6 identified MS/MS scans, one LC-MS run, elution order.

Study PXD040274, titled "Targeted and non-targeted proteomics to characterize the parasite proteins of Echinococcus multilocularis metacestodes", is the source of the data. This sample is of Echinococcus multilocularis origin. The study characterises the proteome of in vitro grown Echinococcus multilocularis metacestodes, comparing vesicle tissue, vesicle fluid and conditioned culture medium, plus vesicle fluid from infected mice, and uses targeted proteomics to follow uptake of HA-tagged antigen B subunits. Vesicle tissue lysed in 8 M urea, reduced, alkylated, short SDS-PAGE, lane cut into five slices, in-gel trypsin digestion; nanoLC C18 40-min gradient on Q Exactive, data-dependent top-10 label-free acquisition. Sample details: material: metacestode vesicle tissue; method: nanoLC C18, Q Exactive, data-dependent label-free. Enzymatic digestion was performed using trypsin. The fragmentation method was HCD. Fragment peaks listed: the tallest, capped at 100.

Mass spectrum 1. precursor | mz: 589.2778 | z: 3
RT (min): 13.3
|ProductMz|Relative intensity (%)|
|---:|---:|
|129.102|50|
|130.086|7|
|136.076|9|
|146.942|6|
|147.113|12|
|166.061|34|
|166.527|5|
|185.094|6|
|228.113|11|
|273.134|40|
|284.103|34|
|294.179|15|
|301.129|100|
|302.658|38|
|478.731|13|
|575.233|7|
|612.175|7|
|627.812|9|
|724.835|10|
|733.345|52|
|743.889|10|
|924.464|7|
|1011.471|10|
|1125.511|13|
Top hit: YHPDKNSSDNGEKFK (fairly confident)
Error: +2.7 ppm
Annotation: b2 = 301.129, y13++ = 733.345, y1-H2O = 129.102, a2 = 273.134, y2 = 294.179, y10 = 1125.511, y1 = 147.113, y13-NH3++ = 724.835, y9 = 1011.471, imm Y = 136.076, y1-NH3 = 130.086

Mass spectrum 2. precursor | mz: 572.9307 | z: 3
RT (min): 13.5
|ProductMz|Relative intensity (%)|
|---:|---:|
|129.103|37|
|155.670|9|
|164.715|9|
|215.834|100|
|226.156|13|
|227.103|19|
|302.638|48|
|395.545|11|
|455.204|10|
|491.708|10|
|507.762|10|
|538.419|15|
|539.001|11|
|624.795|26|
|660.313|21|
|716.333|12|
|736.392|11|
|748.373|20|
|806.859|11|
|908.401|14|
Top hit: NGPEAPKDC[Carbamidomethyl]PSTC[Carbamidomethyl]RK (fairly confident)
Error: -1.0 ppm
Annotation: y1-H2O = 129.103, y10++ = 624.795, y11++ = 660.313, y6 = 748.373, y7 = 908.401, y12-NH3++ = 716.333

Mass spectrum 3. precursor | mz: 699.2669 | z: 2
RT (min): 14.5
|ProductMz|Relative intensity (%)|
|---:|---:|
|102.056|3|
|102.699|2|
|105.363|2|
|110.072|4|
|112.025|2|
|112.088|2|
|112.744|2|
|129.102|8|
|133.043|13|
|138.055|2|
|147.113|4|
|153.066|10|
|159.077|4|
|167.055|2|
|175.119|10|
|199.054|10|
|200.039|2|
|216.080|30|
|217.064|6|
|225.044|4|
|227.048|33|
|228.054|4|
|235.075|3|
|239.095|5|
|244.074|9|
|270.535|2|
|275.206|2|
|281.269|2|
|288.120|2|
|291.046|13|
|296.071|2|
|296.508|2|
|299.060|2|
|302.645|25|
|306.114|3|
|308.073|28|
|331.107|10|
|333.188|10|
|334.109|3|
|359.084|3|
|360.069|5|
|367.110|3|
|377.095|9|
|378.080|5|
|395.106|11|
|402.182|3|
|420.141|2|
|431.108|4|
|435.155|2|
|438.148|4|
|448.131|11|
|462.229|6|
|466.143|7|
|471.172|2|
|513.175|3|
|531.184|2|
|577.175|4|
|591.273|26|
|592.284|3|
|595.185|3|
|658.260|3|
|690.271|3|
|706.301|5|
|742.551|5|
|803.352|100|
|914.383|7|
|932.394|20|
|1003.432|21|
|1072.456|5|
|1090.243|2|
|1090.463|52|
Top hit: C[Carbamidomethyl]M[Oxidation]SAEPDEESAR (confident)
Error: -3.0 ppm
Annotation: y7 = 803.352, y10 = 1090.463, b2 = 308.073, y5 = 591.273, y9 = 1003.432, y8 = 932.394, a1 = 133.043, b4-H2O = 448.131, b3 = 395.106, y3 = 333.188, b3-CH4SO = 331.107, y1 = 175.119, b2-CH4SO = 244.074, b3-H2O = 377.095, b4 = 466.143, y8-H2O = 914.383, y4 = 462.229, internal M[Oxidation]S-H2O = 217.064, y6 = 706.301, y10-H2O = 1072.456, internal SA = 159.077, a4 = 438.148, b5-H2O = 577.175, y7++ = 402.182, internal M[Oxidation]S = 235.075, a3 = 367.110, internal M[Oxidation]SA = 306.114, b5 = 595.185, imm E = 102.056, b5-CH4SO = 531.184, internal EPDE = 471.172, internal M[Oxidation]SAE = 435.155, internal SAE = 288.120, imm R-NH3 = 112.088

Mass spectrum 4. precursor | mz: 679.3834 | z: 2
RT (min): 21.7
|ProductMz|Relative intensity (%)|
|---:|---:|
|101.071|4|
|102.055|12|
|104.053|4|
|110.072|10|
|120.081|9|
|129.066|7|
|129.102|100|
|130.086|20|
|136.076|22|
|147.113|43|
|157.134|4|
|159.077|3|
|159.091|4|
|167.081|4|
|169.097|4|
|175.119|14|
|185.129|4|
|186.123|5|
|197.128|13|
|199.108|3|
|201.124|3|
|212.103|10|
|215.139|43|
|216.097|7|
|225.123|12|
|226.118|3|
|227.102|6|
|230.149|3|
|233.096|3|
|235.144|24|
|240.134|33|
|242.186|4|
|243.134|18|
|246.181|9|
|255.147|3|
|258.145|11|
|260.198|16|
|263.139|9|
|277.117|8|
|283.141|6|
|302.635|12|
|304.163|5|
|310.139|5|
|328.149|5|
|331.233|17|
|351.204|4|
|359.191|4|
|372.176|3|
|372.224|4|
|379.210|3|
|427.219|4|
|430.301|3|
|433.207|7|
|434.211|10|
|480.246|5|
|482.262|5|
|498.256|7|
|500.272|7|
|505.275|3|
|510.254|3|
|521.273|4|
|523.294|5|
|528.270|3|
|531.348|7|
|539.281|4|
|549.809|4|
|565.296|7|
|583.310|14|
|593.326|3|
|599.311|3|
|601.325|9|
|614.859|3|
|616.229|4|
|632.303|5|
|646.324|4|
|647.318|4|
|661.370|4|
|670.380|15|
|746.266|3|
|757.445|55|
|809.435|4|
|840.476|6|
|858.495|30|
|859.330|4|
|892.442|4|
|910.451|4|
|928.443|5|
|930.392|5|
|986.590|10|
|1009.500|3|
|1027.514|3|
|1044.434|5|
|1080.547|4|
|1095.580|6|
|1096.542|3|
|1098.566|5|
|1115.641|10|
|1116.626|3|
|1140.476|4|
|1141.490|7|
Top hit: ELEKTPETVALK (confident)
Error: +1.6 ppm
Annotation: y1-H2O = 129.102, y7 = 757.445, a2 = 215.139, y1 = 147.113, internal EK-H2O = 240.134, y8 = 858.495, y1-NH3 = 130.086, b2 = 243.134, y3 = 331.233, y2 = 260.198, p-H2O++ = 670.380, b5-H2O = 583.310, a1 = 102.055, b2-H2O = 225.123, internal EK = 258.145, y10 = 1115.641, y9 = 986.590, b5 = 601.325, internal PETVA = 498.256, y5 = 531.348, b4 = 500.272, y8-H2O = 840.476, internal PE = 227.102, internal TPE = 328.149, b4-H2O = 482.262, b10 = 1098.566, internal TPE-H2O = 310.139, internal AL = 185.129, internal EKT = 359.191, internal PETV = 427.219, b8-H2O = 910.451, y2-H2O = 242.186, b10-H2O = 1080.547, y10-NH3++ = 549.809, internal AL-CO = 157.134, y4 = 430.301, internal TV = 201.124, b9 = 1027.514, internal KT = 230.149, y11++ = 614.859, internal TP = 199.108, b3 = 372.176

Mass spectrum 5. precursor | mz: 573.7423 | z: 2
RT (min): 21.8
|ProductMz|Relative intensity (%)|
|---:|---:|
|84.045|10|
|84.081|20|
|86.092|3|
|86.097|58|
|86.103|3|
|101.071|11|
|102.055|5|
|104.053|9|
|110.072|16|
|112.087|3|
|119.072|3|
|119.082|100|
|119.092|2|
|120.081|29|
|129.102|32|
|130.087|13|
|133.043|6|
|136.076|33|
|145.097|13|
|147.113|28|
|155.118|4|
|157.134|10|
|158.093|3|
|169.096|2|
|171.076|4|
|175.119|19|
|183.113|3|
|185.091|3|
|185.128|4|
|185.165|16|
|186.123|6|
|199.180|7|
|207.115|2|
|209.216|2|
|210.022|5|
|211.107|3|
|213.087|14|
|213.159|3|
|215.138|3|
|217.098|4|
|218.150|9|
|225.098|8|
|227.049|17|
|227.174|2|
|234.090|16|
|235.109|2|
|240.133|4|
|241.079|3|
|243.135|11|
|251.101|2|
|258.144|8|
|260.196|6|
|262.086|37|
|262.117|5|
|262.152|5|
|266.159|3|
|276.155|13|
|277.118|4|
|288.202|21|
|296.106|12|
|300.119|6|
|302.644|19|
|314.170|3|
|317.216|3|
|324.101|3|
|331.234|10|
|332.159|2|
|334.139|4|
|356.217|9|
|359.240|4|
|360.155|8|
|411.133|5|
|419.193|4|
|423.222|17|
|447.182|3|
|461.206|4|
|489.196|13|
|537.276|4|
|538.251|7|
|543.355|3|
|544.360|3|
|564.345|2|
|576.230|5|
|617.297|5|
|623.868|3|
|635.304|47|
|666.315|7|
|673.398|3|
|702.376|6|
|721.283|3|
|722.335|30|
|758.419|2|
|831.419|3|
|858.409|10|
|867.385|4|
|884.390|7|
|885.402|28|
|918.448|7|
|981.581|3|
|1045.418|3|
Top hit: TC[Carbamidomethyl]YSPDFEK (confident)
Error: +0.1 ppm
Annotation: y5 = 635.304, b2 = 262.086, imm Y = 136.076, y1-H2O = 129.102, y6 = 722.335, imm F = 120.081, y7 = 885.402, y1 = 147.113, imm K-NH3 = 84.081, y3 = 423.222, a2 = 234.090, y1-NH3 = 130.087, y2 = 276.155, internal PDFE = 489.196, imm E-H2O = 84.045, internal PDF = 360.155, y2-H2O = 258.144, y4 = 538.251, internal SPD = 300.119, imm C(cam) = 133.043, imm E = 102.055, internal C[Carbamidomethyl]YS = 411.133, y5-H2O = 617.297, y7-H2O = 867.385

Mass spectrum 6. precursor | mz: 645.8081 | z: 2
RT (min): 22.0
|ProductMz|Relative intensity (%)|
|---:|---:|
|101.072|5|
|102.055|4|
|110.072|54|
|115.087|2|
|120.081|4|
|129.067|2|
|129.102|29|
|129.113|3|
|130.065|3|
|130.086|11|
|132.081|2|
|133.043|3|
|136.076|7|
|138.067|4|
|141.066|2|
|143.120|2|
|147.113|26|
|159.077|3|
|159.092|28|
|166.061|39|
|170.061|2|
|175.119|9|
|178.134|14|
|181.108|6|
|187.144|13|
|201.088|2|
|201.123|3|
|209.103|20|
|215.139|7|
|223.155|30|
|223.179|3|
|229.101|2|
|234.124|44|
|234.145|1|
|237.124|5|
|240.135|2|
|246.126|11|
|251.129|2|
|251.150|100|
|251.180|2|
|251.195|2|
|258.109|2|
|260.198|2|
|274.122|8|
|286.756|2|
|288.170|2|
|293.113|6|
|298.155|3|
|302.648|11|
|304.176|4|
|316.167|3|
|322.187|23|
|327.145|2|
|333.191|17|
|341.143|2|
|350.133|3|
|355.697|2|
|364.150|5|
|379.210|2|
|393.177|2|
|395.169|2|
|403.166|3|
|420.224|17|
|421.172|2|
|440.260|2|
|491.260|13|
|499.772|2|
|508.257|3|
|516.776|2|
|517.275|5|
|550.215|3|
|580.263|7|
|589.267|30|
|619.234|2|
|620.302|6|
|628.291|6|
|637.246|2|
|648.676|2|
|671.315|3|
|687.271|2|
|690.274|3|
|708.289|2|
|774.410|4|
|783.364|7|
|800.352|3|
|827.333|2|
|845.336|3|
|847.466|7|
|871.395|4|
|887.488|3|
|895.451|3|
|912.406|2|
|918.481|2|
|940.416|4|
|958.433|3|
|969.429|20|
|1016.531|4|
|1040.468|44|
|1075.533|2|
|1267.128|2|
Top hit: LHAGEYEASWK (confident)
Error: -1.9 ppm
Annotation: b2 = 251.150, imm H = 110.072, y9 = 1040.468, a2 = 223.155, y10++ = 589.267, y1-H2O = 129.102, imm W = 159.092, y1 = 147.113, b3 = 322.187, internal HA = 209.103, y8 = 969.429, y3 = 420.224, y2 = 333.191, y4 = 491.260, y1-NH3 = 130.086, imm Y = 136.076, y10-H2O++ = 580.263, y6 = 783.364, internal HA-CO = 181.108, y5 = 620.302, internal EY = 293.113, internal AG-CO = 101.072, internal YEA = 364.150, b9-H2O = 940.416, b3-H2O = 304.176, imm E = 102.055, b8 = 871.395, b9 = 958.433, b7 = 800.352, y2-NH3 = 316.167, internal GEY = 350.133, b5 = 508.257, internal AS = 159.077, b6 = 671.315, internal HAGE = 395.169, y7 = 912.406, internal AGEY = 421.172, b4 = 379.210, internal AGE = 258.109, internal AS-H2O = 141.066, internal EA = 201.088, internal AG = 129.067